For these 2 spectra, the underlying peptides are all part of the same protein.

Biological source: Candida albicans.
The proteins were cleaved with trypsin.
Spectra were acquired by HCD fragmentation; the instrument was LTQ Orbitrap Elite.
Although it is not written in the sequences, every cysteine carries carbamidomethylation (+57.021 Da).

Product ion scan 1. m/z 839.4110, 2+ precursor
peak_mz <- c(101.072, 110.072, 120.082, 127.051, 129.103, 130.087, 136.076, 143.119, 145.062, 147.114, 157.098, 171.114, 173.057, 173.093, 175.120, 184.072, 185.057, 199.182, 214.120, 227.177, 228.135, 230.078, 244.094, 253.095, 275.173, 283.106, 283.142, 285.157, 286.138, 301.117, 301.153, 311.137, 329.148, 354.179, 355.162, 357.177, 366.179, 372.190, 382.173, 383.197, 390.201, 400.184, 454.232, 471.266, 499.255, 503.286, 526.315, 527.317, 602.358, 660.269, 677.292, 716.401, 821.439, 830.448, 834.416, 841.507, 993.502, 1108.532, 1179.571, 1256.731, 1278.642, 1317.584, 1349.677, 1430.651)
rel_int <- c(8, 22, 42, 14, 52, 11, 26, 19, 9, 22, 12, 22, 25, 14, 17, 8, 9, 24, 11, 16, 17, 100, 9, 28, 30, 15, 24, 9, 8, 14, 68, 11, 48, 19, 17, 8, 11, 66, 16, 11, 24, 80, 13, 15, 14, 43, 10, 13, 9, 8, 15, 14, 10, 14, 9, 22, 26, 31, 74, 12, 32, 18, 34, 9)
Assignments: y1 = 147.114 | y3 = 275.173 | y4 = 390.201 | y5 = 503.286 | y6 = 602.358 | y7 = 716.401 | y8 = 830.448 | y9 = 993.502 | y10 = 1108.532 | y11 = 1179.571 | y12 = 1278.642 | y13 = 1349.677 | b2 = 173.057 | b3 = 230.078 | b4 = 329.148 | b5 = 400.184 | b6 = 499.255 | y1-H2O = 129.103 | y1-NH3 = 130.087 | y4-H2O = 372.190 | b4-H2O = 311.137 | b5-H2O = 382.173 | a2 = 145.062 | a4 = 301.153 | internal VA-CO = 143.119 | internal GV = 157.098 | internal VA = 171.114 | internal NV = 214.120 | internal GVA = 228.135 | internal DGA = 244.094 | internal GGVA = 285.157 | internal AVAD = 357.177 | immonium Y = 136.076
Candidates, best first:
* N[+0.9840]GGVAVADYNNVLDGAK	secure

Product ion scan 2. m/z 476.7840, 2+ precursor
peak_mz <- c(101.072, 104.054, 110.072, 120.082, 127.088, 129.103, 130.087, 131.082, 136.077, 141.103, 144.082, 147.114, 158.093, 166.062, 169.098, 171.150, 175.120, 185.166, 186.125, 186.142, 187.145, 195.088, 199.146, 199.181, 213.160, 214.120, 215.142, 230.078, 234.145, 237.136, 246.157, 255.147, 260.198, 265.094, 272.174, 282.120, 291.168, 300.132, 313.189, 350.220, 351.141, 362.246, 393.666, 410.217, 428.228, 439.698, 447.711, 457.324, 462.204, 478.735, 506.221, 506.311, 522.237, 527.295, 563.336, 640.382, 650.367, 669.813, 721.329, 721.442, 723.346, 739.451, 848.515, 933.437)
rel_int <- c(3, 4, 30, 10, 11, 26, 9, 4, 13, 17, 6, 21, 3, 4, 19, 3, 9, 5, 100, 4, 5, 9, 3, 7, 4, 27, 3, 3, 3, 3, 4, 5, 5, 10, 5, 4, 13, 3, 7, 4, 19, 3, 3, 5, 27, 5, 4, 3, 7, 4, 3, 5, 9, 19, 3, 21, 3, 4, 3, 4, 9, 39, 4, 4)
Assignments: y1 = 147.114 | y2 = 234.145 | y3 = 291.168 | y4 = 428.228 | y5 = 527.295 | y6 = 640.382 | y7 = 739.451 | b2 = 214.120 | b3 = 313.189 | y1-H2O = 129.103 | y1-NH3 = 130.087 | y4-H2O = 410.217 | y5-H2O++ = 255.147 | y7-H2O = 721.442 | a2 = 186.125 | internal VV-CO = 171.150 | internal VI-CO = 185.166 | internal HG = 195.088 | internal VV = 199.146 | internal VI = 213.160 | internal VH = 237.136 | internal HGS = 282.120 | internal IVH = 350.220 | immonium H = 110.072
Candidates, best first:
* NVVIVHGSK	secure

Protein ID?
Peroxisomal hydratase-dehydrogenase-epimerase (FOX2, A0A1D8PJ13).

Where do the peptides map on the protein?
NGGVAVADYNNVLDGAK (64-80), NVVIVHGSK (732-740).

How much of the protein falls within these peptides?
The protein has 906 residues and they cover 26 of them (3%).